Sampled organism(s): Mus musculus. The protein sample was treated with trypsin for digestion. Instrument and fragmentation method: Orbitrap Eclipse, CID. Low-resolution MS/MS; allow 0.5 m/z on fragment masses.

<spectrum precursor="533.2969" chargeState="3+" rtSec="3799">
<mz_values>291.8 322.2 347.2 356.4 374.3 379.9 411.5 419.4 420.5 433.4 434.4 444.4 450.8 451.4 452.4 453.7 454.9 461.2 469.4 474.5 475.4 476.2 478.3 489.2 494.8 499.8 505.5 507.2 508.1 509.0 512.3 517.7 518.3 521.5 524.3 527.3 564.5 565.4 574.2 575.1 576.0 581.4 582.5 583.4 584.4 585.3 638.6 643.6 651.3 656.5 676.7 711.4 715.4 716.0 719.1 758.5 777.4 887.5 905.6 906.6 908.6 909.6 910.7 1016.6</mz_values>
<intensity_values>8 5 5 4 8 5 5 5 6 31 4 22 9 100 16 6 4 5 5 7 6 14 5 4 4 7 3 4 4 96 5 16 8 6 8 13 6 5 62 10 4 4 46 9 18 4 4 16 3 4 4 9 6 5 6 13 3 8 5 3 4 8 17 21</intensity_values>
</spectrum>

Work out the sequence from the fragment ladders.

The precursor ion at m/z 533.2969 carries charge 3+, so its neutral mass is 1596.869 Da.

y series, C-terminal residue first, counted from water plus a proton (19.018):
y1 451.4: +432.4 = K(+304.21)
y2 582.5: +131.1 = M
y3 711.4: +128.9 = E
Mass difference, last y ion to MH+: 886.5 = a stretch that the mass alone does not identify

b series, read from the N-terminus, starting from a proton (1.007):
b1 433.4: +432.4 = Q with the terminal +304.21
b3 643.6: +210.2 = a gap consistent with L/I + P
b4 758.5: +114.9 = D
b5 887.5: +129.0 = E
b6 1016.6: +129.1 = E
MH+ less water exceeds the last b ion by 563.3, corresponding to a gap consistent with K(+304.21) + M

From these steps alone: (tmtpro)-Q(210.2 Da)DEEMK(tmtpro).

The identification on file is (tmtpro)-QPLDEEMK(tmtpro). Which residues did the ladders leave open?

210.2 Da is PL, whose residues add up to 210.137.
Whole peptide: calculated 1596.868 Da, measured 1596.869.

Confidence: very strong
Peak labels: {"y_2^2": 291.8, "b_4^2": 379.9, "b_1": 433.4, "b_5^2": 444.4, "y_1": 451.4, "y_1 13C": 452.4, "b_6^2": 509.0, "prec-18^3": 527.3, "y_2-18": 564.5, "b_7^2": 574.2, "y_2": 582.5, "b_3": 643.6, "y_3": 711.4, "b_4": 758.5, "b_5": 887.5, "b_6": 1016.6}